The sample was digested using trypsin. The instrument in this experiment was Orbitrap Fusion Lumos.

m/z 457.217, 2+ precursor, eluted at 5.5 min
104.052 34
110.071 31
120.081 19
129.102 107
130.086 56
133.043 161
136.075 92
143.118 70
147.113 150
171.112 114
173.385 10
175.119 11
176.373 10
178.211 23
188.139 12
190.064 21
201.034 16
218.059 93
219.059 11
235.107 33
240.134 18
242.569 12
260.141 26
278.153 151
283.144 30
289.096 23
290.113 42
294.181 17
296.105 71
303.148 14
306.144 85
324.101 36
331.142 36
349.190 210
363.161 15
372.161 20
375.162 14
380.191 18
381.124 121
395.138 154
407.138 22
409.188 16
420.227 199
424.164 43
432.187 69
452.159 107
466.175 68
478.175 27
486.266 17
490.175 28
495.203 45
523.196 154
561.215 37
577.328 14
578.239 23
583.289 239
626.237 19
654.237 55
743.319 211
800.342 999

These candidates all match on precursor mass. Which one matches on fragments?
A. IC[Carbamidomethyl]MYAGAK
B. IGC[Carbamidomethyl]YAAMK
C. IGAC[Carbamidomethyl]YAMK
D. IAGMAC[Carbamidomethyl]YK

Candidate B. Matches (b and y ions) = 2 for A, 10 for B, 7 for C and 2 for D.

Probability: 0.99
Peaks accounted for:
147.113,y1
278.153,y2
349.190,y3
420.227,y4
583.289,y5
743.319,y6
372.161,y6^2
800.342,y7
171.112,b2
331.142,b3
129.102,y1-H2O
130.086,y1-NH3
260.141,y2-H2O
143.118,a2
303.148,a3
190.064,GC[Carbamidomethyl]-CO internal
218.059,GC[Carbamidomethyl] internal
235.107,YA internal
296.105,C[Carbamidomethyl]Y-CO internal
306.144,YAA internal
324.101,C[Carbamidomethyl]Y internal
381.124,GC[Carbamidomethyl]Y internal
395.138,C[Carbamidomethyl]YA internal
452.159,GC[Carbamidomethyl]YA internal
466.175,C[Carbamidomethyl]YAA internal
104.052,immonium M
133.043,immonium C(cam)
136.075,immonium Y